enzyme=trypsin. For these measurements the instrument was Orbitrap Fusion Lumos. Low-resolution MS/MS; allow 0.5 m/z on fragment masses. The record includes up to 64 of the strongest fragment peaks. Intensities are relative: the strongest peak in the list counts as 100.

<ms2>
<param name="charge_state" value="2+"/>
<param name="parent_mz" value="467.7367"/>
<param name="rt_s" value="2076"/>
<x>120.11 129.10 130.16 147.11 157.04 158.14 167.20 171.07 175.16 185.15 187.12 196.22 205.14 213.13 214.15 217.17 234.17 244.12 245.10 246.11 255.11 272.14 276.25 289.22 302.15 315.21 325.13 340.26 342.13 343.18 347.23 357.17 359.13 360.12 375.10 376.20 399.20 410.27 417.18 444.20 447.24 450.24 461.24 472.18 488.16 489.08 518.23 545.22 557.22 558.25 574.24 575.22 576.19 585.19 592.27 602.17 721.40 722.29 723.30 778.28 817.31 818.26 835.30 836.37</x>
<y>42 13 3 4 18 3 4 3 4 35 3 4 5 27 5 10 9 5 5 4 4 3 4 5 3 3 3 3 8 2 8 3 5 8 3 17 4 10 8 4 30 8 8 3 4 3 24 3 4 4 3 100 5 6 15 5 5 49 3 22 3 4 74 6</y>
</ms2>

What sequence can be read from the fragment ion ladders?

The precursor ion (m/z 467.7367, charge 2+) has a neutral mass of 933.459 Da.

Take water plus a proton (19.018) as the start and read the y series from the C-terminus:
y1 147.11: +128.09 = K/Q
y2 234.17: +87.06 = S
y3 347.23: +113.06 = L/I
y4 461.24: +114.01 = N
y5 592.27: +131.03 = M
y6 721.40: +129.13 = E
y7 778.28: +56.88 = G
y8 835.30: +57.02 = G
Intact peptide (MH+) less the final y ion: 99.17 = V

The assignment is VGGEMNLSK, and calculation gives its mass as 933.459 Da. Note that the steps do not separate L from I or K from Q.

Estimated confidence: 99%
Marked peaks:
m/z 129.10: a2+ or y1-H2O+
m/z 147.11: y1+
m/z 157.04: b2+
m/z 217.17: y2-NH3+
m/z 234.17: y2+
m/z 325.13: b4-H2O+
m/z 347.23: y3+
m/z 444.20: y4-NH3+
m/z 461.24: y4+
m/z 574.24: y5-H2O+
m/z 575.22: y5-NH3+
m/z 576.19: y5-NH3+ iso1
m/z 592.27: y5+
m/z 721.40: y6+
m/z 778.28: y7+
m/z 817.31: y8-H2O+
m/z 835.30: y8+
m/z 836.37: y8+ iso1